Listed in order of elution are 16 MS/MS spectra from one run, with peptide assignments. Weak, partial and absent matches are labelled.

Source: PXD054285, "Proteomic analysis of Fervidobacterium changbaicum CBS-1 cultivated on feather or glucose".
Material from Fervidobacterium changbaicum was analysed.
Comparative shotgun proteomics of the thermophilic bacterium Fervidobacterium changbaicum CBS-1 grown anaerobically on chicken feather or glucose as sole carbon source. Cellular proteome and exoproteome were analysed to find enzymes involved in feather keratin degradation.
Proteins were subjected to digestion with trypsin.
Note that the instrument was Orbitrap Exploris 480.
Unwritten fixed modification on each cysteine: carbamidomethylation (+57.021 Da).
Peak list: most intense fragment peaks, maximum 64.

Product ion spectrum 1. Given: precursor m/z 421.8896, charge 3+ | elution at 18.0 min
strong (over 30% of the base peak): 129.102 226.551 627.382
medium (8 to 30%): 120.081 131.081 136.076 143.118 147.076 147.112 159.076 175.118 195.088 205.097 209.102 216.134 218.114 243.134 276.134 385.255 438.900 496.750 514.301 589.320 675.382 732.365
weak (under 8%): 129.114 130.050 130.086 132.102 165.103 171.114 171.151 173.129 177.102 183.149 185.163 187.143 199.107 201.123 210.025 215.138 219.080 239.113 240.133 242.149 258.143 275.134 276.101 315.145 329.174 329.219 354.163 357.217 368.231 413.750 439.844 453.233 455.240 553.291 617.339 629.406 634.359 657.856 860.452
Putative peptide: SALSTEAEKTAR (possible, 60%); else none of these (possible, 40%)
Annotation: 131.08 = a2; 175.12 = y1; 496.75 = y9++; 159.08 = b2; 675.38 = y6; 453.23 = y8++; 129.11 = immonium R; 165.10 = y3-H2O++; 553.29 = y10++

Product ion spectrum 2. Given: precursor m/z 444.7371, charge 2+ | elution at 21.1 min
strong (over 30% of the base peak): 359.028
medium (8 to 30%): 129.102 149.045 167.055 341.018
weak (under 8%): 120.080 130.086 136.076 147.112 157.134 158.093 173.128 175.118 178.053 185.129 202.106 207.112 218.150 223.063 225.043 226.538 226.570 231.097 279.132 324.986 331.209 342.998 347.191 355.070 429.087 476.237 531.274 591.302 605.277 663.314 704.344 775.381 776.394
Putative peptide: LAVEEAEK (probable, 90%)
Mods: none | Theoretical neutral mass: 887.4600 Da | Intensity explained: 16% | Bond coverage: 6 of 7 | From protein: Glycosyltransferase family 2 protein (CBS1_06790, A0ABX5QT46) | Residues: 286-293 | Protein's organism: Fervidobacterium changbaicum
Annotation: 129.10 = y1-H2O; 157.13 = a2; 704.34 = y6; 775.38 = y7; 185.13 = b2; 147.11 = y1; 605.28 = y5; 130.09 = y1-NH3; 347.19 = y3; 476.24 = y4

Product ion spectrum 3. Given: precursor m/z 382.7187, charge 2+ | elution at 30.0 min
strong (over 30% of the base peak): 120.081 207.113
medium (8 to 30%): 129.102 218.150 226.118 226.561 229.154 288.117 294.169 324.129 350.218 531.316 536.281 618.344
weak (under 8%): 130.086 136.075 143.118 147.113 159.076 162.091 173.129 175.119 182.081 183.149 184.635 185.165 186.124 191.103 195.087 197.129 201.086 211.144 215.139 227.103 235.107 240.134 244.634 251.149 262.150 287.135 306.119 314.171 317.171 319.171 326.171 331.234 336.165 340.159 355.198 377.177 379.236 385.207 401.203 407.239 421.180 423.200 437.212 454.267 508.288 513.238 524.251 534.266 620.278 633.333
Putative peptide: unidentified

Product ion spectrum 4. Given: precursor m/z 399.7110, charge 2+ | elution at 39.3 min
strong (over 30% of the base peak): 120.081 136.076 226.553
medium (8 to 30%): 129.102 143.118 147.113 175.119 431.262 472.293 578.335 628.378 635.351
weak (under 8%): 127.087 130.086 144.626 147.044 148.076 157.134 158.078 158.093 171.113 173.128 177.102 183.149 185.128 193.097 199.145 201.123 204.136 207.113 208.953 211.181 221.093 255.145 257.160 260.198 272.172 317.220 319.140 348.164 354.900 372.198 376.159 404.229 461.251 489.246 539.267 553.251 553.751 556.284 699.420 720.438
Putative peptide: YGFGGGIK (confident, 99%)
Mods: none | Theoretical neutral mass: 797.4072 Da | Intensity explained: 61% | Bond coverage: 6 of 7 | From protein: NADH-quinone oxidoreductase subunit NuoF (CBS1_03025, A0ABX5QR58) | Residues: 369-376 | Protein's organism: Fervidobacterium changbaicum
Annotation: 136.08 = immonium Y; 120.08 = immonium F; 129.10 = y1-H2O; 635.35 = y7; 143.12 = int(GI-CO); 431.26 = y5; 147.11 = y1; 578.34 = y6; 171.11 = int(GI); 130.09 = y1-NH3; 221.09 = b2; 193.10 = a2; 319.14 = int(GFGG); 260.20 = y2; 317.22 = y3

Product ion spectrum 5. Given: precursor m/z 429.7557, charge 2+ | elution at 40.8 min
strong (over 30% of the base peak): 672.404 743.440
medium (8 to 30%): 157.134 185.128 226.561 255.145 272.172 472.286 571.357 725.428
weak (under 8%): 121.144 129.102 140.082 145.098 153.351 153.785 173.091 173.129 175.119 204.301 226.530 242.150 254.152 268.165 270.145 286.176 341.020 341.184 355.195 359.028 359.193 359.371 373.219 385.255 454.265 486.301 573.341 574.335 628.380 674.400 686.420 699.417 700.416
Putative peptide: ATISIPTR (unlikely, 30%); else ATISITPR (unlikely, 5%); else none of these (likely, 65%)
Annotation under the best match: 573.34 = y5; 268.17 = b3-H2O; 286.18 = b3; 373.22 = y3; 175.12 = y1; 686.42 = y6; 355.20 = b4-H2O; 145.10 = a2; 173.09 = b2

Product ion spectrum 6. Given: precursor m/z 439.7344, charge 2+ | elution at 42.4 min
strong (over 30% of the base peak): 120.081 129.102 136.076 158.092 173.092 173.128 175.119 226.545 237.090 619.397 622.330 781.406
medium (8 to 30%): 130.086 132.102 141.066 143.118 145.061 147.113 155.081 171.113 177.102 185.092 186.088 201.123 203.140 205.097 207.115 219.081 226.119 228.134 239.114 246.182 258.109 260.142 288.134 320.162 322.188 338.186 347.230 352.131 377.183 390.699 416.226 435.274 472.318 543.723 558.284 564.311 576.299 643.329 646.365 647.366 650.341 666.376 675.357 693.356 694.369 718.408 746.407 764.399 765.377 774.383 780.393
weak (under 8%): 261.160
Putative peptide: PDGVYTVK (likely, 75%); else none of these (unlikely, 25%)
Annotation: 129.10 = y1-H2O; 136.08 = immonium Y; 781.41 = y7; 147.11 = y1; 185.09 = a2; 246.18 = y2; 130.09 = y1-NH3; 347.23 = y3; 666.38 = y6

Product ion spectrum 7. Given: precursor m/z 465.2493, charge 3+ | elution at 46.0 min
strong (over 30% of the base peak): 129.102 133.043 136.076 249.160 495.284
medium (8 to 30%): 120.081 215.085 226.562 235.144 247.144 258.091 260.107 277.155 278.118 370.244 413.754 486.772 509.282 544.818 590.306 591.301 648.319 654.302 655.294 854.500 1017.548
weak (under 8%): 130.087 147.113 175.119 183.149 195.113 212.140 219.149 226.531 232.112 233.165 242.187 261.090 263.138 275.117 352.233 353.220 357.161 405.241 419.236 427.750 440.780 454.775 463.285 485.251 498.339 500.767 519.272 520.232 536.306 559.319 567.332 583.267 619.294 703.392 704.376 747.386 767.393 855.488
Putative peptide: KLQKPCVYVCV (confident, 99%)
Mods: only the fixed ones | Theoretical neutral mass: 1392.7258 Da | Intensity explained: 38% | Bond coverage: 6 of 10 | From protein: 4Fe-4S dicluster domain-containing protein (CBS1_01715, A0ABX5QUE9) | Residues: 21-31 | Protein's organism: Fervidobacterium changbaicum
Annotation: 136.08 = immonium Y; 133.04 = immonium C(cam); 509.28 = b8++; 370.24 = b3; 278.12 = y2; 854.50 = b7; 1017.55 = b8; 260.11 = y2-H2O; 357.16 = int(PCV); 498.34 = b4; 427.75 = b7++; 485.25 = int(KPCV); 352.23 = b3-H2O; 419.24 = b7-NH3++; 242.19 = b2; 619.29 = int(PCVYV); 353.22 = b3-NH3; 500.77 = b8-NH3++

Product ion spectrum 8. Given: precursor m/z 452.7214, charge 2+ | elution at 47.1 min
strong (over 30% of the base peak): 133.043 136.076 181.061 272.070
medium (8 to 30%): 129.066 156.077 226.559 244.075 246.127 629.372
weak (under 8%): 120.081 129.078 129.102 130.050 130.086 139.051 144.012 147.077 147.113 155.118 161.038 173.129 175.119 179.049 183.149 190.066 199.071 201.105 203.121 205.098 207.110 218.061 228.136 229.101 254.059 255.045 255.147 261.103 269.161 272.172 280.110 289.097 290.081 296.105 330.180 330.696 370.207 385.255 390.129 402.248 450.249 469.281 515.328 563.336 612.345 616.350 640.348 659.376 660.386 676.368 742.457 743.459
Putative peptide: AGCFVTLH (probable, 85%); else none of these (unlikely, 15%)
Mods: only the fixed ones | Theoretical neutral mass: 903.4273 Da | Intensity explained: 26% | Bond coverage: 6 of 7 | From protein: AmmeMemoRadiSam system protein A (CBS1_07290, A0ABX5QSQ1) | Residues: 40-47 | Protein's organism: Fervidobacterium changbaicum
Annotation: 133.04 = immonium C(cam); 129.07 = b2; 156.08 = y1; 120.08 = immonium F; 616.35 = y5; 269.16 = y2; 469.28 = y4; 370.21 = y3; 289.10 = b3; 261.10 = a3

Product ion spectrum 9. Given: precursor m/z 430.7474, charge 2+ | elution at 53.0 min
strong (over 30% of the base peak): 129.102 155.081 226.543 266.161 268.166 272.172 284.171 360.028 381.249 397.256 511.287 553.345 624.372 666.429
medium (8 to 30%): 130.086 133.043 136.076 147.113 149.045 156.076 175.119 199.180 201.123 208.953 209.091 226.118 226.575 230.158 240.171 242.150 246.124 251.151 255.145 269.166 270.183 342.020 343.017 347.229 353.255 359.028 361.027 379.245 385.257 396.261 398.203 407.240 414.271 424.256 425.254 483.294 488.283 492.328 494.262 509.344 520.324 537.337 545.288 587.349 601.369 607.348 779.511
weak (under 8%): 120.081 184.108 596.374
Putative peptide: unidentified

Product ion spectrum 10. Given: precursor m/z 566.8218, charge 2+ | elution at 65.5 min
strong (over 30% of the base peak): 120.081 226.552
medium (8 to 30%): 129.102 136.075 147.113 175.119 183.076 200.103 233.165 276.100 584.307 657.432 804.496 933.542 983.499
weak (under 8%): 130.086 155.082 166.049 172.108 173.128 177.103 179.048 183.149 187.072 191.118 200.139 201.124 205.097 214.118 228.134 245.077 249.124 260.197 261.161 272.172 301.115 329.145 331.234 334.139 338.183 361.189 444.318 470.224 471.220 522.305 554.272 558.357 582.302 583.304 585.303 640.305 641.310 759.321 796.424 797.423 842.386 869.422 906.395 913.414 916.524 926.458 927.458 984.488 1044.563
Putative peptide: AQEFVNLALK (confident, 99%)
Mods: none | Theoretical neutral mass: 1131.6288 Da | Intensity explained: 52% | Bond coverage: 8 of 9 | From protein: Hydroxylamine reductase (hcp, A0ABX5QUP9) | Residues: 77-86 | Protein's organism: Fervidobacterium changbaicum
Annotation: 120.08 = immonium F; 200.10 = b2; 183.08 = b2-NH3; 129.10 = y1-H2O; 933.54 = y8; 147.11 = y1; 804.50 = y7; 657.43 = y6; 130.09 = y1-NH3; 260.20 = y2; 558.36 = y5; 331.23 = y3; 1044.56 = y9-NH3; 228.13 = int(NL); 444.32 = y4; 214.12 = int(VN); 329.15 = b3; 200.14 = int(NL-CO); 361.19 = int(FVN); 172.11 = a2

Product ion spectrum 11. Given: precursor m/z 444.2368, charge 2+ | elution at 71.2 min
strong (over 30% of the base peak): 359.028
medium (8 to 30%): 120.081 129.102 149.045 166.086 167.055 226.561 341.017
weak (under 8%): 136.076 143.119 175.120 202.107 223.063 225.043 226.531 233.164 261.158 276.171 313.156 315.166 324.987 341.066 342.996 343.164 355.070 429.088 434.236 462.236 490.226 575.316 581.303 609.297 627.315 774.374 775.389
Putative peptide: IFKGEFF (possible, 50%); else none of these (possible, 50%)
Annotation: 120.08 = immonium F; 166.09 = y1; 774.37 = y6; 627.32 = y5; 233.16 = a2; 609.30 = y5-H2O; 313.16 = y2; 575.32 = b5; 261.16 = b2

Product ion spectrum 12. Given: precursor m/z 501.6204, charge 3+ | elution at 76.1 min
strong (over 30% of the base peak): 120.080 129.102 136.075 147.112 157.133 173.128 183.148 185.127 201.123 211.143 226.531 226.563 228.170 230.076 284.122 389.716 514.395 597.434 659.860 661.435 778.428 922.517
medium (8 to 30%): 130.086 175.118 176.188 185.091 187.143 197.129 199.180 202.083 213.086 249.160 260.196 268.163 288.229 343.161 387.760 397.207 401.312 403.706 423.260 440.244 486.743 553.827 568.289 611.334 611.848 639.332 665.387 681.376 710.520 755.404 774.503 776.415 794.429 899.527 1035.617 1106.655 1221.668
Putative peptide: LAPN(deam)ALKELEYLK (confident, 99%)
Mods: deamidation on N4 | Theoretical neutral mass: 1501.8392 Da | Intensity explained: 40% | Bond coverage: 10 of 12 | From protein: BMP family ABC transporter substrate-binding protein (CBS1_08005, A0ABX5QT34) | Residues: 326-338 | Protein's organism: Fervidobacterium changbaicum
Annotation: 157.13 = a2; 129.10 = y1-H2O; 147.11 = y1; 284.12 = int(APN(deam)); 185.13 = b2; 136.08 = immonium Y; 659.86 = y11++; 922.52 = y7; 130.09 = y1-NH3; 440.24 = y11+++; 665.39 = y5; 260.20 = y2; 794.43 = y6; 611.33 = y10++; 553.83 = y9++; 1035.62 = y8; 1221.67 = y10; 1106.66 = y9; 397.21 = b4; 423.26 = y3; 776.42 = y6-H2O

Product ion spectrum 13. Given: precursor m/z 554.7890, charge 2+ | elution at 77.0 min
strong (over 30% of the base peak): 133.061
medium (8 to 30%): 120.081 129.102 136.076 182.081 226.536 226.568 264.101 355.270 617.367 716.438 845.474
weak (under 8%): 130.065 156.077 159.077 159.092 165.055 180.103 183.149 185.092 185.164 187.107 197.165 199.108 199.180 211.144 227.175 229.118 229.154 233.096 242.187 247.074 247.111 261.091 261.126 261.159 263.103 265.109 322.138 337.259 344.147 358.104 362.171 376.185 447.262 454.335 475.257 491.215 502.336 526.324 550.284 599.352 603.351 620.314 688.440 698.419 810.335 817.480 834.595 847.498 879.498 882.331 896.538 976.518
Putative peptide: KLIFDVEMN (confident, 99%)
Mods: none | Theoretical neutral mass: 1107.5634 Da | Intensity explained: 62% | Bond coverage: 7 of 8 | From protein: 3-methyl-2-oxobutanoate dehydrogenase subunit VorB (CBS1_01015, A0ABX5QPV0) | Residues: 301-309 | Protein's organism: Fervidobacterium changbaicum
Annotation: 133.06 = y1; 845.47 = b7; 264.10 = y2; 716.44 = b6; 120.08 = immonium F; 617.37 = b5; 355.27 = b3; 199.18 = int(LI-CO); 247.07 = y2-NH3; 337.26 = b3-H2O; 491.22 = int(FDVE); 229.12 = int(VE); 227.18 = int(LI); 344.15 = int(DVE); 502.34 = b4; 376.19 = int(IFD); 599.35 = b5-H2O; 362.17 = int(FDV); 263.10 = int(FD); 817.48 = a7; 688.44 = a6; 242.19 = b2; 233.10 = int(EM-CO); 261.09 = int(EM); 475.26 = int(IFDV); 976.52 = b8; 261.16 = int(IF); 698.42 = b6-H2O

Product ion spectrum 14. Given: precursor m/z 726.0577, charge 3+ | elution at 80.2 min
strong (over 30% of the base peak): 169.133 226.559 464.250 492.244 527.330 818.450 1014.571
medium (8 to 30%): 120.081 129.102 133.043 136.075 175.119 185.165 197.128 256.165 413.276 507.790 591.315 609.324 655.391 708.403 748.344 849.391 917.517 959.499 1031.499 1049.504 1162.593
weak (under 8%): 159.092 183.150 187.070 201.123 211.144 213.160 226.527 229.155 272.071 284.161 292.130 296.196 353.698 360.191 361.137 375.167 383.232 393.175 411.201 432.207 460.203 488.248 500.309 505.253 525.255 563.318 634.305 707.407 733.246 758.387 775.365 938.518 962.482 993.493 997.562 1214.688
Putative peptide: KFAIDNCISIPVYQPVGVR (confident, 99%)
Mods: only the fixed ones | Theoretical neutral mass: 2175.1510 Da | Intensity explained: 55% | Bond coverage: 9 of 18 | From protein: ABC transporter substrate-binding protein (CBS1_09695, A0ABX5QTY2) | Residues: 571-589 | Protein's organism: Fervidobacterium changbaicum
Annotation: 1014.57 = y9; 818.45 = y7; 169.13 = int(PV-CO); 527.33 = y5; 197.13 = int(PV); 256.17 = int(VGV); 1031.50 = b9-H2O; 120.08 = immonium F; 507.79 = y9++; 917.52 = y8; 136.08 = immonium Y; 849.39 = b7; 175.12 = y1; 1049.50 = b9; 133.04 = immonium C(cam); 655.39 = y6; 1162.59 = b10; 360.19 = int(PVY); 488.25 = int(PVYQ); 292.13 = int(YQ); 1214.69 = y11; 962.48 = b8; 201.12 = int(IS); 183.15 = int(IP-CO); 211.14 = int(IP); 525.26 = b9++

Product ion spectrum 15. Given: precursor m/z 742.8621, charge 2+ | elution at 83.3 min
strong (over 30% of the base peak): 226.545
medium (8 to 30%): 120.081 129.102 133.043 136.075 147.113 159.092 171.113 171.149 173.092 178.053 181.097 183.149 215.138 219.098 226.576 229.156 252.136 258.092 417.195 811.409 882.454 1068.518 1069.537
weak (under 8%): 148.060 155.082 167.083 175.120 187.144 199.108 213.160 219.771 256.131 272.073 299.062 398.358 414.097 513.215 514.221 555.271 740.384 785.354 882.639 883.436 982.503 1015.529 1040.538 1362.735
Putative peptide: HLGADFVAAWPTAE (probable, 90%)
Mods: none | Theoretical neutral mass: 1483.7096 Da | Intensity explained: 26% | Bond coverage: 6 of 13 | From protein: Methylmalonyl-CoA carboxyltransferase (CBS1_05640, A0AAE5XBQ1) | Residues: 413-426 | Protein's organism: Fervidobacterium changbaicum
Annotation: 882.45 = b9; 417.20 = y4; 120.08 = immonium F; 159.09 = immonium W; 1068.52 = b10; 811.41 = b8; 219.10 = y2; 148.06 = y1; 740.38 = b7

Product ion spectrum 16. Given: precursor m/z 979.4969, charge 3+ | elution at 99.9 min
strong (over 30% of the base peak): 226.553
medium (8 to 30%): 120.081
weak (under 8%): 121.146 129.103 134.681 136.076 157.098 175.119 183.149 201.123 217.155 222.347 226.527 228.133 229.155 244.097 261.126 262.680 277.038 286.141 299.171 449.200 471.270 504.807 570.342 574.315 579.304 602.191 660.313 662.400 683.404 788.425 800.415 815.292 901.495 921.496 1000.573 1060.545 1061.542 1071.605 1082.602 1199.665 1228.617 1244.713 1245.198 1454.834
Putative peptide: IM(ox)PIVIFDDPALVGGNGYVGDDFVAAGVV (probable, 90%)
Mods: oxidation on M2 | Theoretical neutral mass: 2935.4677 Da | Intensity explained: 19% | Bond coverage: 8 of 28 | From protein: Peptidase S8 (CBS1_04240, A0ABX5QRB4) | Residues: 249-277 | Protein's organism: Fervidobacterium changbaicum
Annotation: 120.08 = immonium F; 217.16 = y2; 136.08 = immonium Y; 1061.54 = b9 iso1; 1060.55 = b9; 570.34 = b5; 261.13 = b2; 1228.62 = b11; 683.40 = b6; 662.40 = y7; 471.27 = b4